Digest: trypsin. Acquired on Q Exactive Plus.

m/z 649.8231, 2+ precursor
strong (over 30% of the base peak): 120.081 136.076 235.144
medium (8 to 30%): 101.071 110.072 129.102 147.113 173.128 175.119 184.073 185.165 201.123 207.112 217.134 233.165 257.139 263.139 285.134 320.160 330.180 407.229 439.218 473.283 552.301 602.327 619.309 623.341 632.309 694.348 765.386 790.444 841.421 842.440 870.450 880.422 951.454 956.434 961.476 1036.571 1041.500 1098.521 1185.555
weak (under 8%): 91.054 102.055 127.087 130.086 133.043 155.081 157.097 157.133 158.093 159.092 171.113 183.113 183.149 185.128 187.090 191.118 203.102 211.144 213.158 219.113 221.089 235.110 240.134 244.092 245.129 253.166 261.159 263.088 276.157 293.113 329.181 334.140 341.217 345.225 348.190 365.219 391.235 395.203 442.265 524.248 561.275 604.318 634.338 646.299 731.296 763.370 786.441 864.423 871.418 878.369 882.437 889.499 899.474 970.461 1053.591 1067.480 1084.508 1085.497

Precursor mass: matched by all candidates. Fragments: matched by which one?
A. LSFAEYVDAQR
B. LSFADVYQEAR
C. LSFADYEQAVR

Answer: C

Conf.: very strong
Fragment annotation: y1 at 175.119; y3 at 345.225; y4 at 473.283; y5 at 602.327; y6 at 765.386; y7 at 880.422; y8 at 951.454; y9 at 1098.521; y10 at 1185.555; b2 at 201.123; b3 at 348.190; y1-NH3 at 158.093; b2-H2O at 183.113; b3-H2O at 330.180; a2 at 173.128; internal FAD at 334.140; imm Q at 101.071; imm E at 102.055; imm F at 120.081; imm Y at 136.076
Further peaks fit a co-eluting peptide: VLQDFGLEGYR/2 at m/z 648.83, with b2 at 213.158; b3 at 341.217; y3 at 395.203; y4 at 524.248; y6 at 694.348; y7 at 841.421; y9 at 1084.508